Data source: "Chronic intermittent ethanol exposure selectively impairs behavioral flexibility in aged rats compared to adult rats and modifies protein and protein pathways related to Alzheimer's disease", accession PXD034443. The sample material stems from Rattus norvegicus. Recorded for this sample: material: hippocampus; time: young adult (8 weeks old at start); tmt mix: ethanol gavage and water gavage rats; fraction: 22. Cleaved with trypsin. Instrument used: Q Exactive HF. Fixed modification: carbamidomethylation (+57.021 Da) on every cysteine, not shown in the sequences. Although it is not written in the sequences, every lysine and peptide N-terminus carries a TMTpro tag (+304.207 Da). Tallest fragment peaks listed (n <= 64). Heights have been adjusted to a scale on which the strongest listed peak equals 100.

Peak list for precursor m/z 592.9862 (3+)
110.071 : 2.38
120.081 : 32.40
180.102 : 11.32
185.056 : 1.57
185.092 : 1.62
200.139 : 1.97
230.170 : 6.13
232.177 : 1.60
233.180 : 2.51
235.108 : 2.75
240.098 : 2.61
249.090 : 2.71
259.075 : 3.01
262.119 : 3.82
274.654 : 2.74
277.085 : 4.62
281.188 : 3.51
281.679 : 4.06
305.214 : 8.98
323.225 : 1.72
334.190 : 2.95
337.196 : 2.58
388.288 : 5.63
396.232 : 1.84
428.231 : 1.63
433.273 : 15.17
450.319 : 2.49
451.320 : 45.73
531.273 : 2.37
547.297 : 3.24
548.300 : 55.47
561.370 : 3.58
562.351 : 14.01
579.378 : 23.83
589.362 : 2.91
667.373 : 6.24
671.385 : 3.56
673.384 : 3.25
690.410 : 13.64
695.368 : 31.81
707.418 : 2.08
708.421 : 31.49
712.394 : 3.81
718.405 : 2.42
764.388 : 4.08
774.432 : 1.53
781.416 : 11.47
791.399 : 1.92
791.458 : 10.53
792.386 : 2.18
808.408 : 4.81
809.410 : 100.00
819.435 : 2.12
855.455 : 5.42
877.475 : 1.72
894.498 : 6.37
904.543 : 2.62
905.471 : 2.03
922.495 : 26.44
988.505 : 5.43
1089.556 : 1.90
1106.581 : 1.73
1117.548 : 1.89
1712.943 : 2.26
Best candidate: QDFNLM[+15.9949]EQK, probability 99%
Formula: C65[13C]14H127N15[15N]4O24S
Calculated monoisotopic mass: 1775.9373 Da
Mass error: -0.3 ppm
Backbone bonds with an ion: 8 of 8
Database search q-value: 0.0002
Organism: Rattus norvegicus
Order taken from the database: none
What each peak is:
451.320: y1
579.378: y2
708.421: y3
855.455: y4
428.231: y4^2
433.273: b1
548.300: b2
695.368: b3
809.410: b4
922.495: b5
561.370: y2-18
562.351: y2-17
281.679: y2-17^2
690.410: y3-18
791.458: y4-64
396.232: y4-64^2
904.543: y5-64
531.273: b2-17
791.399: b4-18
792.386: b4-17
905.471: b5-17
667.373: a3
781.416: a4
894.498: a5
249.090: int. M[+15.9949]E-28
259.075: int. M[+15.9949]E-18
262.119: int. FN
277.085: int. M[+15.9949]E
120.081: imm(F)
305.214: whole tag